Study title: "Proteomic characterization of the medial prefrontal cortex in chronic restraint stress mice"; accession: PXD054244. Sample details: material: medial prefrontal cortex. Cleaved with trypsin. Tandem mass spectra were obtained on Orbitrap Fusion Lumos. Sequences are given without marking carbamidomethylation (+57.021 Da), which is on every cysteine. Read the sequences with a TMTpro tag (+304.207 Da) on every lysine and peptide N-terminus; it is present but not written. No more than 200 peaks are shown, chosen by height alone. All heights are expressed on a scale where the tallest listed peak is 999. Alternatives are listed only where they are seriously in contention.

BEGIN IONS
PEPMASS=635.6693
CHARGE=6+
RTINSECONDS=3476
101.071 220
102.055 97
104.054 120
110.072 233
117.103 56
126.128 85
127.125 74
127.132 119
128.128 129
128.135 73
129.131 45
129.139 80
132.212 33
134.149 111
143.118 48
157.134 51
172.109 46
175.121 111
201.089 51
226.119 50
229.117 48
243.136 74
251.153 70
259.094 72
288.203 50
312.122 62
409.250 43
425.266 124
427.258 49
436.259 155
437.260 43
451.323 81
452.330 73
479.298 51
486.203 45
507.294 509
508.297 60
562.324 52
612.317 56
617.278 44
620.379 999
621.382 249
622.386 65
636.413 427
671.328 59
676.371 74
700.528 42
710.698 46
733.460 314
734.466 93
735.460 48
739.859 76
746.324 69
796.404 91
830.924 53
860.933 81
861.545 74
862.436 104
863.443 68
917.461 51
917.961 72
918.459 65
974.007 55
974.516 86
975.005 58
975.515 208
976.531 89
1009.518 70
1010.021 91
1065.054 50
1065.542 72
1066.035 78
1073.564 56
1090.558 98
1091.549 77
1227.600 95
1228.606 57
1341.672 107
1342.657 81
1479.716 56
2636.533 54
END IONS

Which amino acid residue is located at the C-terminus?
Arginine (R)

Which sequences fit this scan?
  MALIQMGSVEEAVQALIELHNHDLGENHHLR | 99%

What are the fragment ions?
imm(Q) at 101.071 | imm(E) at 102.055 | imm(M) at 104.054 | imm(H) at 110.072 | tag reporter at 126.128 | tag reporter at 127.125 | tag reporter at 127.132 | tag reporter at 128.128 | tag reporter at 128.135 | tag reporter at 129.131 | tag reporter at 129.139 | tag reporter at 134.149 | y1 at 175.121 | internal EA at 201.089 | internal VE at 229.117 | internal IE at 243.136 | internal LH at 251.153 | internal EE at 259.094 | y2 at 288.203 | y3 at 425.266 | internal ALIE at 427.258 | b1 at 436.259 | b1 isotope at 437.260 | a2 at 479.298 | b2 at 507.294 | b2 isotope at 508.297 | y4 at 562.324 | b3 at 620.379 | b3 isotope at 621.382 | b3 2nd isotope at 622.386 | y11++ at 671.328 | y5 at 676.371 | b4 at 733.460 | b4 isotope at 734.466 | y12++ at 739.859 | y13++ at 796.404 | y14++ at 860.933 | y7 at 862.436 | y7 isotope at 863.443 | y15++ at 917.461 | y15++ isotope at 917.961 | y15++ 2nd isotope at 918.459 | y16++ at 974.007 | y16++ isotope at 974.516 | y8 at 975.515 | y17++ at 1009.518 | y17++ isotope at 1010.021 | y18-NH3++ at 1065.054 | y18++ at 1073.564 | y9 at 1090.558 | y10 at 1227.600 | y10 isotope at 1228.606 | y11 at 1341.672